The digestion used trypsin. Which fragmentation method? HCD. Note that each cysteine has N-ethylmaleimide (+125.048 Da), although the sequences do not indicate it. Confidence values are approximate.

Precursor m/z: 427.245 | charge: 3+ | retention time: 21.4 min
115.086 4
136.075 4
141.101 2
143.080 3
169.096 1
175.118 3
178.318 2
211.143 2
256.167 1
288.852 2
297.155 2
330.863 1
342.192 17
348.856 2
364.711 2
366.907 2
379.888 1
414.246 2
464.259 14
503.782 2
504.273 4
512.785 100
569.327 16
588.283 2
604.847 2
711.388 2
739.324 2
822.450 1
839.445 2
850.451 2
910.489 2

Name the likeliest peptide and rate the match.
1. AALPAQSARPAAR, almost certain, 99%

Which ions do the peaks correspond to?
512.79 -> y10++; 342.19 -> y10+++; 569.33 -> y11++; 464.26 -> y9++; 115.09 -> a2+; 504.27 -> y10-NH3++; 175.12 -> y1+; 143.08 -> b2+; 604.85 -> y12++; 414.25 -> y4+; 711.39 -> y7-NH3+; 141.10 -> int. PA-CO; 839.45 -> y8-NH3+; 910.49 -> y9-NH3+; 503.78 -> y10-H2O++; 211.14 -> int. LP; 297.16 -> int. PAQ; 364.71 -> y7++; 169.10 -> int. PA; 256.17 -> b3+; 379.89 -> y11+++